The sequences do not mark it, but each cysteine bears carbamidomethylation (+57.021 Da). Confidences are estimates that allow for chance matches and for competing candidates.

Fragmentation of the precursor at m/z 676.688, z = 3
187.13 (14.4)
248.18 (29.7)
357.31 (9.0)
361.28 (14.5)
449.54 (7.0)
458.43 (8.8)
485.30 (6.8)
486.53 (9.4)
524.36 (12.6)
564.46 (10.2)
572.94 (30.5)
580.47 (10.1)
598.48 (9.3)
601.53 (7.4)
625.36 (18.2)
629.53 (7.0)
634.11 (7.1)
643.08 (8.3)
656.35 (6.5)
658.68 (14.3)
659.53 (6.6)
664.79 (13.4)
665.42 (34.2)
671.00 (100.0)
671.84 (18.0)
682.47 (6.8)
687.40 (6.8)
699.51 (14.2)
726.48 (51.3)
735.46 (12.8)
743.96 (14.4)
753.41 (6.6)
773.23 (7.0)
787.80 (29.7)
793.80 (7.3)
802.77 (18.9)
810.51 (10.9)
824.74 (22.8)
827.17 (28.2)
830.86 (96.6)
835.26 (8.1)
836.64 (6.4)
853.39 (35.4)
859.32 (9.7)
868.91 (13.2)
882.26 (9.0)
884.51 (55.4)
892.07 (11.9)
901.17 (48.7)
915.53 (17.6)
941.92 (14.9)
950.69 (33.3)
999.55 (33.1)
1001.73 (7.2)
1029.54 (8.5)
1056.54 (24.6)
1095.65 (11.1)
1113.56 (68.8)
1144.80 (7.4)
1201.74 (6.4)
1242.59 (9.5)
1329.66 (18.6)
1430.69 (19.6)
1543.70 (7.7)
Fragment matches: 248.18 (y2 +TK), 361.28 (y3 +I), 524.36 (y4 +Y), 625.36 (y5 +T), 726.48 (y6 +T), 884.51 (y8 +GT), 999.55 (y9 +D), 1056.54 (y10 +G), 1113.56 (y11 +G), 1242.59 (y12 +E), 1329.66 (y13 +S), 665.42 (y13 2+), 1430.69 (y14 +T), 1543.70 (y15 +I), 836.64 (y16 2+ +K), 901.17 (y17 2+ +E), 950.69 (y18 2+ +V), 634.11 (y18 3+), 357.31 (b3 +KVE), 485.30 (b4 +K), 598.48 (b5 +I), 699.51 (b6 +T), 915.53 (b8 +SE), 458.43 (b8 2+), 1029.54 (b10 +GG), 1144.80 (b11 +D), 572.94 (b11 2+), 1201.74 (b12 +G), 601.53 (b12 2+), 810.51 (y7-NH3), 656.35 (y13-H2O 2+), 892.07 (y17-H2O 2+), 580.47 (b5-H2O), 682.47 (b6-NH3), 643.08 (b13-H2O 2+), 743.96 (b15-H2O 2+), 671.00 (p-H2O 3+)
Peptide candidates:
1. KVEKITSEGGDGTTTYITK - confident, 99%
Mods: none
Chemical formula: C87H146N22O33
Bond coverage: 17 of 18
Order not shown by the fragments: T18-K19

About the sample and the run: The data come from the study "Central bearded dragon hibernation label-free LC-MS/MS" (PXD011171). Biological source: Pogona vitticeps. Digestion of the proteins employed trypsin. The data come from Orbitrap Fusion Lumos. The fragment scans are low resolution (about ±0.5 m/z).